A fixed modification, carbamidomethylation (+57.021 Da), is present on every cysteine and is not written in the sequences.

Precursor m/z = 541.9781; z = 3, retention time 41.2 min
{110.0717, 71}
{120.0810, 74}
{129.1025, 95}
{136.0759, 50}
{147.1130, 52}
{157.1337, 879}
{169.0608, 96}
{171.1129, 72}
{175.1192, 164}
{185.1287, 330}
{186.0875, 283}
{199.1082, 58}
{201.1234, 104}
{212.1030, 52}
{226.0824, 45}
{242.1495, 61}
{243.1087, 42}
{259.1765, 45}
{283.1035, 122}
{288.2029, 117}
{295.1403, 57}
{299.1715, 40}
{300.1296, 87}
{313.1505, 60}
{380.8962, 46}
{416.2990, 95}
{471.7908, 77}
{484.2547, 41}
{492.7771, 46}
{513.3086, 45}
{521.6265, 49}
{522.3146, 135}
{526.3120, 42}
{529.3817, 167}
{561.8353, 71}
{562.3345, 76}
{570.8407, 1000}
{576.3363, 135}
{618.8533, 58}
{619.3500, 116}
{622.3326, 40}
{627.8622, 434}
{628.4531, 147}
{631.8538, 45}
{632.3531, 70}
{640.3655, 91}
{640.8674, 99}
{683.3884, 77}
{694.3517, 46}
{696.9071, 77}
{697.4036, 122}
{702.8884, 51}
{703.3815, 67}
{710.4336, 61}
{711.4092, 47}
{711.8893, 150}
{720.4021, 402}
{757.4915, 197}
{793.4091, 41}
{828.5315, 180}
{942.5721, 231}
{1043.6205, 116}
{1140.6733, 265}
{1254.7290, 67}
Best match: ALGQNPTNAEVLKVLG
Conf.: probable, 90%
Other possibilities: none
Calculated monoisotopic mass: 1622.8992 Da
Precursor error: +8.2 ppm
Explained intensity: 70%
Backbone bonds with an ion: 10 of 15
Observed mass: 1622.912 Da
Order not shown by the fragments: A1-L2, L12-G16
Fragment ions: 570.8407 (y11++), 157.1337 (a2), 627.8622 (y12++), 720.4021 (y14++), 185.1287 (b2), 186.0875 (internal-GQ), 1140.6733 (y11), 942.5721 (y9), 757.4915 (y7), 828.5315 (y8), 529.3817 (y5), 711.8893 (y14-NH3++), 628.4531 (y6), 522.3146 (y10++), 1043.6205 (y10), 619.3500 (y12-NH3++), 683.3884 (y13-NH3++), 471.7908 (y9++), 562.3345 (y11-NH3++), 171.1129 (y2-H2O), 561.8353 (y11-H2O++), 1254.7290 (y12), 242.1495 (b3), 199.1082 (internal-PT), 618.8533 (y12-H2O++), 212.1030 (internal-NP), 711.4092 (y14-H2O++), 513.3086 (y10-H2O++), 484.2547 (b5)

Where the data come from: In terms of species, the sample is from Homo sapiens. The spectra were recorded with HCD fragmentation.